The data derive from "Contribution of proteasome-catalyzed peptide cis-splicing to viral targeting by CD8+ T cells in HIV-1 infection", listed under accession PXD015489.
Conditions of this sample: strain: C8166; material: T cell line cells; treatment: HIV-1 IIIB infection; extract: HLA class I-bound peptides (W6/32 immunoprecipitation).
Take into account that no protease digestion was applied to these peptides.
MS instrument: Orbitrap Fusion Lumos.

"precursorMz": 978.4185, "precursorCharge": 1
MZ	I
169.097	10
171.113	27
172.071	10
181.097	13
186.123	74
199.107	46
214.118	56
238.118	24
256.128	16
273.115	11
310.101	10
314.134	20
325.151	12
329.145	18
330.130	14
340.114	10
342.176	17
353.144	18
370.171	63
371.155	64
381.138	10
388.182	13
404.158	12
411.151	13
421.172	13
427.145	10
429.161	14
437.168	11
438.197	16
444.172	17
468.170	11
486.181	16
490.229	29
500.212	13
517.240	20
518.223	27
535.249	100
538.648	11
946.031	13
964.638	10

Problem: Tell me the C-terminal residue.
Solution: Phenylalanine (F).

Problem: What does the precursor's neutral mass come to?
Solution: That works out to 977.411 Da: (m/z − 1.00728) × 1.

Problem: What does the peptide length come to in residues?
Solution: 9 amino acid residues.

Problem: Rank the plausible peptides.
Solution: NVDDPTGNF, 99%

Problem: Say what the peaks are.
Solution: 186.123 a2, 214.118 b2, 238.118 PTG-H2O internal, 256.128 PTG internal, 314.134 DPT internal, 329.145 b3, 330.130 VDD internal, 370.171 PTGN internal, 371.155 DPTG internal, 421.172 y4-NH3, 427.145 b4-NH3, 429.161 DDPT internal, 438.197 y4, 444.172 b4, 517.240 y5-H2O, 518.223 y5-NH3, 535.249 y5

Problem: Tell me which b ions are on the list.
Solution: b2, b3 and b4.

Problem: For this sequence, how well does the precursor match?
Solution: Calculation gives m/z 978.4163, hence an error of +2.2 ppm.

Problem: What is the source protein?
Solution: Vesicular integral-membrane protein VIP36 (LMAN2, Q12907), residues 305 to 313.

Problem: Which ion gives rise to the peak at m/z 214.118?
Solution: m/z 214.118 represents b2, namely the first 2 residues (NV), charge 1+.